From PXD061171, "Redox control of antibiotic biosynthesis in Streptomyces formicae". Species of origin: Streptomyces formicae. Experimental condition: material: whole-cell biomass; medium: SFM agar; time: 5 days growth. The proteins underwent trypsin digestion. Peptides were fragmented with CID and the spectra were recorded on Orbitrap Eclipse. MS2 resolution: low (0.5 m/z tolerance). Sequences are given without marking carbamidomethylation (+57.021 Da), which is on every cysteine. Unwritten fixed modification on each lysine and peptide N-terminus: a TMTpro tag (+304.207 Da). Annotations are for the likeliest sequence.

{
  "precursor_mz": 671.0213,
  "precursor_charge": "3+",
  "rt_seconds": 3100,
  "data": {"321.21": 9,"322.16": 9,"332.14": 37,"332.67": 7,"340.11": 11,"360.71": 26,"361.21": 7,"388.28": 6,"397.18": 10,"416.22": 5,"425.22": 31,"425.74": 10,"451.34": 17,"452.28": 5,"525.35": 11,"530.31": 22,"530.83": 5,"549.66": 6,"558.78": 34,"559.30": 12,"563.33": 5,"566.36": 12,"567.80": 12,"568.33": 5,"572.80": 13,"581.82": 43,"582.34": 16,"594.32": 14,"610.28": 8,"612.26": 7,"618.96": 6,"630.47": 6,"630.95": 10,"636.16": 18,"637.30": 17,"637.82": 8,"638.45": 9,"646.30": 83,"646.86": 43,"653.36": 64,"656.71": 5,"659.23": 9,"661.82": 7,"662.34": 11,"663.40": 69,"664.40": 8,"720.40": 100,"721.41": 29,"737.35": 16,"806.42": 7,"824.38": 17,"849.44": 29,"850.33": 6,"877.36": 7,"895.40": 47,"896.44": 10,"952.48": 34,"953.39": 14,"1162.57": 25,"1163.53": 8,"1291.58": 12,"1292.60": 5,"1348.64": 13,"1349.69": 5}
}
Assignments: {"y1": 451.34, "y2": 566.36, "y3": 663.40, "y3(2+)": 332.14, "y4": 720.40, "y4(2+)": 360.71, "y5": 849.44, "y5(2+)": 425.22, "y7(2+)": 530.31, "y8(2+)": 558.78, "y9(2+)": 594.32, "b3": 636.16, "b4": 737.35, "b5": 824.38, "b6": 895.40, "b7": 952.48, "b8(2+)": 525.35, "b9": 1162.57, "b9(2+)": 581.82, "b10": 1291.58, "b10(2+)": 646.30, "b11": 1348.64, "b5-H2O": 806.42, "b6-H2O": 877.36, "b9-H2O(2+)": 572.80, "y1 M+1": 452.28, "y3 M+1": 664.40, "y4 M+1": 721.41, "y5 M+1": 850.33, "b6 M+1": 896.44, "b7 M+1": 953.39, "b9 M+1": 1163.53, "b10 M+1": 1292.60, "b11 M+1": 1349.69}
Ranked matches: {"TDDTSAGPIEGPDK": "99%"}
Calculated monoisotopic mass: 2010.0403 Da
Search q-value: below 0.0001
Protein match: Uncharacterized protein (KY5_7900c, A0A291QMY5)
Location: 237-250
Measured neutral mass: 2010.042 Da